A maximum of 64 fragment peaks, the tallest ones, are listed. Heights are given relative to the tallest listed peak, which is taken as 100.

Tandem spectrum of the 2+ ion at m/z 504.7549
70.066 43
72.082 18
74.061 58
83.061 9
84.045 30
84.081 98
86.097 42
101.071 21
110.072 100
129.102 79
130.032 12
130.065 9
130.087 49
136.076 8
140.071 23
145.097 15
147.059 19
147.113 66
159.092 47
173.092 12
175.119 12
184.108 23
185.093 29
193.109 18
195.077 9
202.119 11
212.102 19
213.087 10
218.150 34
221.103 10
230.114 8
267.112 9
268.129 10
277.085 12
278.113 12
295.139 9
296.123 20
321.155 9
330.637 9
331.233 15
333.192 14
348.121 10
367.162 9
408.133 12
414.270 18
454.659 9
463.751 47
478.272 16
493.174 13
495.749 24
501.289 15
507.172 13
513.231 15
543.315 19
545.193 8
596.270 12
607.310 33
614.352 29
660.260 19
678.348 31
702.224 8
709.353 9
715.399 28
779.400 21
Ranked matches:
#1 QTTAEM[+15.9949]LAK (confidence 0.99)
PTMs: oxidation on M6
Precursor mass error: -0.5 ppm
Intensity explained: 55%
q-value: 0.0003
Precursor neutral mass: 1007.495 Da
Residues the ladder does not order: Q1-T2
Assigned peaks: 84.081 = K-NH3 immonium, 129.102 = y1-H2O, 147.113 = y1, 74.061 = T immonium, 130.087 = y1-NH3, 86.097 = L/I immonium, 218.150 = y2, 607.310 = y5, 678.348 = y6, 84.045 = E-H2O immonium, 614.352 = y6-CH4SO, 715.399 = y7-CH4SO, 495.749 = precursor-H2O++, 779.400 = y7, 101.071 = a1, 660.260 = b6-H2O, 212.102 = b2-H2O, 543.315 = y5-CH4SO, 414.270 = y4-CH4SO, 478.272 = y4, 513.231 = b5-H2O, 331.233 = y3, 202.119 = a2, 213.087 = b2-NH3, 348.121 = internal AEM[+15.9949], 230.114 = b2

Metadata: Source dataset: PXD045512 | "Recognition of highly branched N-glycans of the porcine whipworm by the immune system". organism=Trichuris suis. Proteins were digested with trypsin. Acquisition was done on Q Exactive.